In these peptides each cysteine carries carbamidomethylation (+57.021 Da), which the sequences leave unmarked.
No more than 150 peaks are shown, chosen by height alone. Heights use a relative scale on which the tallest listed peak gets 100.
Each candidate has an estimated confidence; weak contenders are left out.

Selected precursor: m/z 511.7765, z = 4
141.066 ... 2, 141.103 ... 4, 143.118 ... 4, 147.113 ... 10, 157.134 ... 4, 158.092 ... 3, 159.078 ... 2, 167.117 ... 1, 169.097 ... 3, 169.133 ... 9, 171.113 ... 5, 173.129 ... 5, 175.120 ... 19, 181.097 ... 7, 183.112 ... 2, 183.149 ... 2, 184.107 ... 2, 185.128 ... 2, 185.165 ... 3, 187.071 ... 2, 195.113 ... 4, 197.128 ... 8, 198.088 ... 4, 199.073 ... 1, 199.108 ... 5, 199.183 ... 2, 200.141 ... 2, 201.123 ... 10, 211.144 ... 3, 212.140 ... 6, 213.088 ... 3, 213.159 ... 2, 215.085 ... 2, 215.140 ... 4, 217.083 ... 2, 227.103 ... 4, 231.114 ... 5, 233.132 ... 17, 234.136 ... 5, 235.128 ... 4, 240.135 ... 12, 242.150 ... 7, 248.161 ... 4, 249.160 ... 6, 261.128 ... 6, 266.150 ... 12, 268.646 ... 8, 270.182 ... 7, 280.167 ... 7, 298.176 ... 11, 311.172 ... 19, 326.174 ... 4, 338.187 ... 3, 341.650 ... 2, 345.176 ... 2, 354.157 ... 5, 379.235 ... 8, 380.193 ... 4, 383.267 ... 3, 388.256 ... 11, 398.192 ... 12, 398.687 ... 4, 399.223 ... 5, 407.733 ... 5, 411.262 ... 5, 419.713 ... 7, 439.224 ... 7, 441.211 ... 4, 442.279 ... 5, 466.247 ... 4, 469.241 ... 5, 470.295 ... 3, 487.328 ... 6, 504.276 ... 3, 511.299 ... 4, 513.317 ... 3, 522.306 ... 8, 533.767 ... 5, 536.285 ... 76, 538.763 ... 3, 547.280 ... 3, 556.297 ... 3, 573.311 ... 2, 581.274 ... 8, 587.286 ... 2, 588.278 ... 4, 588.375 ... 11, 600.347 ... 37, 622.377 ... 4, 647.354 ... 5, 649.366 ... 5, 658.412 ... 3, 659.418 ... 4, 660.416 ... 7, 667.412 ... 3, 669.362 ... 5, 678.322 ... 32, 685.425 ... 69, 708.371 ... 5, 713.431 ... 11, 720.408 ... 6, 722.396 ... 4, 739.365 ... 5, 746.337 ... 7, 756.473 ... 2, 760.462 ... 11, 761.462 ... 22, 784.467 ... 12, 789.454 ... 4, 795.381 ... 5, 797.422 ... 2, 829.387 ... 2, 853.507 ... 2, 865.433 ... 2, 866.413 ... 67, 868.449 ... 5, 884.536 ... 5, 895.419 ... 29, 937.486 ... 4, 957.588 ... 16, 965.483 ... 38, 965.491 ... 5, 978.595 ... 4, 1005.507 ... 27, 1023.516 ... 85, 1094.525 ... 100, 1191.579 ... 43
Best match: TGN(+0.98)RHDLAVEPPAPTVLQK (85%)
PTMs: deamidation on N3
Molecular formula: C89H146N26O29
Calculated mass: 2043.0749 Da
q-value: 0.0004
Precursor neutral mass: 2043.077 Da
Order not fixed by the main ion series: T1-G2, N3-D6, L17-Q18
Explained peaks:
| m/z | ion |
|---|---|
| 147.113 | y1 +K |
| 388.256 | y3 +LQ |
| 487.328 | y4 +V |
| 588.375 | y5 +T |
| 685.425 | y6 +P |
| 756.473 | y7 +A |
| 853.507 | y8 +P |
| 159.078 | b2 +TG |
| 341.650 | b6(2+) |
| 795.381 | b7 +L |
| 398.192 | b7(2+) |
| 866.413 | b8 +A |
| 965.483 | b9 +V |
| 1094.525 | b10 +E |
| 1191.579 | b11 +P |
| 470.295 | y4-17 |
| 667.412 | y6-18 |
| 141.066 | b2-18 |
| 538.763 | b10-18(2+) |
| 587.286 | b11-18(2+) |
| 937.486 | a9 |
| 266.150 | int PPA |
| 280.167 | int PTV-18 |
| 298.176 | int PTV |
| 326.174 | int VEP |
| 399.223 | int DLAV |
| 411.262 | int PTVL |

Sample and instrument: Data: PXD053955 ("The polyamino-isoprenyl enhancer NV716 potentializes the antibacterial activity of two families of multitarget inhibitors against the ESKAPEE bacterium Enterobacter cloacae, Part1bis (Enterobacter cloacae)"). Species sampled: Enterobacter cloacae. Sample conditions: strain: ATCC 23355; material: cell lysate; extract: streptavidin enrichment of click-labelled proteins. Protease used: trypsin. Instrument of acquisition: Q Exactive Plus. Fragment m/z values are singly charged equivalents where a charge could be assigned, and as recorded otherwise.